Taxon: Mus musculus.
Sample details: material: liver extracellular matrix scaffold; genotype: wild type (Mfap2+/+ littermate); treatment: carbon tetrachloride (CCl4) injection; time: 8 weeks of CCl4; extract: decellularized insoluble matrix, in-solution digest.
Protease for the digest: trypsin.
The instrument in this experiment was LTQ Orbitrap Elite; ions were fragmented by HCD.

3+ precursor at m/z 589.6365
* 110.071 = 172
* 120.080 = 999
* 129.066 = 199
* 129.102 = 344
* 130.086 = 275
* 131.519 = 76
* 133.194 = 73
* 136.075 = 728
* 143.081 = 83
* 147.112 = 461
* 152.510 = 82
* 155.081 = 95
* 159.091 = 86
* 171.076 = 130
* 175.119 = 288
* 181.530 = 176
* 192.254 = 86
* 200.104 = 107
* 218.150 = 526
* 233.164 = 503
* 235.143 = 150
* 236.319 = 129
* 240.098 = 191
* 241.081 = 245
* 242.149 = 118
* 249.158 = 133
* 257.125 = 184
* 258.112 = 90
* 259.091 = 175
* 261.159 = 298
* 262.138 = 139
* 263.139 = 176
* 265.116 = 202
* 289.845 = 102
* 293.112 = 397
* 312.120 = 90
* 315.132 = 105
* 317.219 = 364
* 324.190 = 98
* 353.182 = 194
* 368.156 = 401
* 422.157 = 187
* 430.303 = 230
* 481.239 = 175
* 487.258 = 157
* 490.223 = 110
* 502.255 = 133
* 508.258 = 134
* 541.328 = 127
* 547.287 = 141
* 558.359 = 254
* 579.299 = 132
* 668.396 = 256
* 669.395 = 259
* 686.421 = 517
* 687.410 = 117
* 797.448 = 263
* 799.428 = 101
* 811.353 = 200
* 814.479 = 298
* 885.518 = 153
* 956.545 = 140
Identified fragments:
147.112 y1 +K
218.150 y2 +A
317.219 y3 +V
430.303 y4 +L
558.359 y5 +Q
686.421 y6 +Q
814.479 y7 +Q
885.518 y8 +A
956.545 y9 +A
261.159 b2 +FL
811.353 b6
129.102 y1-H2O
130.086 y1-NH3
541.328 y5-NH3
669.395 y6-NH3
797.448 y7-NH3
233.164 a2
143.081 int. AA
200.104 int. AQ
241.081 int. EE-H2O
242.149 int. QL
257.125 int. QQ
259.091 int. EE
265.116 int. YE-CO
293.112 int. YE
422.157 int. YEE
120.080 imm F
136.075 imm Y
Hits:
* FLYEEEAAQQQLVAK 99%
Modified residues: none; Formula: C80H123N19O26; Monoisotopic mass: 1765.8887 Da; Error: -0.6 ppm; Share of listed intensity explained: 64%; Bonds covered: 10 of 14; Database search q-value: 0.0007; Source protein: 3'-5' exoribonuclease HELZ2 (Helz2, E9QAM5); Position in protein: 595-609; Neutral mass: 1765.888 Da; Order not shown by the fragments: F1-L2, Y3-E6